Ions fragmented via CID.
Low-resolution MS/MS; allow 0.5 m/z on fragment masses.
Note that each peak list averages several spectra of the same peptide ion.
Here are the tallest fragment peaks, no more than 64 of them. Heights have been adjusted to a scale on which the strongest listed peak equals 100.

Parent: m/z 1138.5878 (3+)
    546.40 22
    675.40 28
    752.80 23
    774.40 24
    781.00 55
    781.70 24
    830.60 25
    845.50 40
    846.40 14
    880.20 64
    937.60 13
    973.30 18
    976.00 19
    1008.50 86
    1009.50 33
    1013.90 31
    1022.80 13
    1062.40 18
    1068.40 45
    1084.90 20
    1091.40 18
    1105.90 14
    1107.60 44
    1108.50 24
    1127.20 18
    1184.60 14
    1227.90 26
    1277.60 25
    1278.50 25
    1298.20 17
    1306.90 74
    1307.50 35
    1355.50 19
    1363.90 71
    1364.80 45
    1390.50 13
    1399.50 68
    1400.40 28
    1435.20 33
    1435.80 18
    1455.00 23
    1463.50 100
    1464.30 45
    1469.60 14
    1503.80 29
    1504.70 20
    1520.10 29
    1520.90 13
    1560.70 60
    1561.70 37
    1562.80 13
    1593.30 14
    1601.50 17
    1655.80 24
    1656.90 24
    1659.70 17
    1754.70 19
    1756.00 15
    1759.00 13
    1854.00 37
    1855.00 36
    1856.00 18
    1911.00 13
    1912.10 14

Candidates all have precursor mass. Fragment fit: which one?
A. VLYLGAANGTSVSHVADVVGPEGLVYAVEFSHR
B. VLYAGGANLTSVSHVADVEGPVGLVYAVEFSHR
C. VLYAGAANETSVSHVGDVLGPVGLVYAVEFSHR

It is A, VLYLGAANGTSVSHVADVVGPEGLVYAVEFSHR. Match counts for b and y ions: 33 for A, 24 for B and 11 for C.

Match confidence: very high, 99%
Matched peaks: y29 2+ (1463.50); y8 (1008.50); y25 2+ (1306.90); y26 2+ (1363.90); y27 2+ (1399.50); y16 2+ (880.20); y14 (1560.70); y14 2+ (781.00); y9 (1107.60); y7 (845.50); y14 M+1 (1561.70); b19 (1854.00); b19 M+1 (1855.00); y28 2+ or b29 2+ (1435.20); y8 M+1 (1009.50); y30 3+ (1013.90); y30 2+ (1520.10); y13 (1503.80); y5 (675.40); y23 2+ (1227.90); y11 (1277.60); y11 M+1 (1278.50); y15 2+ (830.60); b17 M+1 (1656.90); y6 (774.40); b17 (1655.80); y9 M+1 (1108.50); b5 or y4 (546.40); y13 M+1 (1504.70); y29 3+ (976.00); y20 2+ (1091.40); y18 2+ (973.30); y31 2+ (1601.50); b20 M+1 (1912.10); y32 3+ (1105.90); y22 2+ (1184.60); y7 M+1 (846.40); y17 2+ (937.60); y19 2+ (1022.80); b20 (1911.00); y16 (1759.00)